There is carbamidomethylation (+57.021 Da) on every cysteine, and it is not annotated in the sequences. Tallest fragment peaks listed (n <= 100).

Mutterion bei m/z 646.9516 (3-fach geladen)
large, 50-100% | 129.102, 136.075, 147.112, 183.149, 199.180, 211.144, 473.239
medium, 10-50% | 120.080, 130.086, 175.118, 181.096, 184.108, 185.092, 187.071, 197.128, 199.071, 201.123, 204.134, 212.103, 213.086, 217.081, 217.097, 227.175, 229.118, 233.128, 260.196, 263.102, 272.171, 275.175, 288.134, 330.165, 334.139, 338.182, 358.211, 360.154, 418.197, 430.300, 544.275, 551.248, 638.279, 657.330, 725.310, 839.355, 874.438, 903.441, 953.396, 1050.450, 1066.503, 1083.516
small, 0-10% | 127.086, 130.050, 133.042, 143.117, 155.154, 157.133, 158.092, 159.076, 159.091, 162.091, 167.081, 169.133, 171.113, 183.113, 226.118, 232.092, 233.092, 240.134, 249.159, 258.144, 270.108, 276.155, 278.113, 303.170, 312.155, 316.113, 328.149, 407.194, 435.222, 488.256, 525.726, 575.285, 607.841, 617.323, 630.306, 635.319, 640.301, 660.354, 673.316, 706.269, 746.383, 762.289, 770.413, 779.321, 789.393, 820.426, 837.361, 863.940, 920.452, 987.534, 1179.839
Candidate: [+26.0157]-IAFDAESEPNNSSGSMEK (0.90)
Mods: an acetaldehyde adduct on the N-terminus
Error: +0.9 ppm
Explained intensity: 38%
Bonds covered: 14 of 17
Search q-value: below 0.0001
Organism: Homo sapiens
Observed mass: 1937.833 Da
Annotated peaks:
211.144,b2
183.149,a2
473.239,b4
129.102,y1-H2O
147.112,y1
120.080,imm F
130.086,y1-NH3
839.355,y8
544.275,b5
358.211,b3
638.279,y6
725.310,y7
1050.450,y10
551.248,y5
953.396,y9
334.139,internal AFD
276.155,y2
258.144,y2-H2O
316.113,internal DAE
525.726,y10 2+
232.092,internal SSG
673.316,b6
407.194,y3

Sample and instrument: The sample material stems from Homo sapiens. Sample details: strain: OCI-AML5; material: cells. Protein cleavage by trypsin. MS/MS on Q Exactive HF, fragmentation by HCD.